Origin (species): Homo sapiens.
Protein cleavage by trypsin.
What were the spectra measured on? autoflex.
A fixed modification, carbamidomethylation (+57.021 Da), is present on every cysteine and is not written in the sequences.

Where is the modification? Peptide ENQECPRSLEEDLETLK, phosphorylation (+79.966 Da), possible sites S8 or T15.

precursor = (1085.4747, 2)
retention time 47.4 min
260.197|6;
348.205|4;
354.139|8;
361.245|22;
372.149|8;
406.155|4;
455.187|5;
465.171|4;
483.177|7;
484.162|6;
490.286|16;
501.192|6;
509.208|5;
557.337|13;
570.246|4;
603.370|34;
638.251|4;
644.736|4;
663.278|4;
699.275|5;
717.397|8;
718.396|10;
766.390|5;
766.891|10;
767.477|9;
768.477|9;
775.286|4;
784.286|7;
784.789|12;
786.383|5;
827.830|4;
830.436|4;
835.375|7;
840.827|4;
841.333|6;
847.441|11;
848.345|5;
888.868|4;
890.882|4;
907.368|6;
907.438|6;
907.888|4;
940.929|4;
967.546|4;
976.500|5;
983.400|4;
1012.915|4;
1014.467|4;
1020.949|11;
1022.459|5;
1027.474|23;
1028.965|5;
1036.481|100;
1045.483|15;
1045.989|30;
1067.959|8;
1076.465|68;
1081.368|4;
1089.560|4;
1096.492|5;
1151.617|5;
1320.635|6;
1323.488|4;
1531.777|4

The site turns out to be S8: ENQECPRS(ph)LEEDLETLK. With the modification on S8 there is a fit to y3 at 361.245, y4 at 490.286 and y5 at 603.370; with it on T15 there is not.

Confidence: confident
Ions assigned: 260.197 [y2]; 361.245 [y3]; 490.286 [y4]; 603.370 [y5]; 718.396 [y6]; 847.441 [y7]; 1089.560 [y9]; 835.375 [y13++]; 1020.949 [y16++]; 372.149 [b3]; 501.192 [b4]; 1081.368 [b8]; 1323.488 [b10]; 784.286 [b12++]; 840.827 [b13++]; 786.383 [y13-H3PO4++]; 890.882 [y14-H2O++]; 354.139 [b3-H2O]; 483.177 [b4-H2O]; 484.162 [b4-NH3]; 983.400 [b8-H3PO4]; 1096.492 [b9-H3PO4]; 775.286 [b12-H2O++]; 1036.481 [precursor-H3PO4++]; 1076.465 [precursor-H2O++]; 784.789 [b12++ 13C]; 841.333 [b13++ 13C]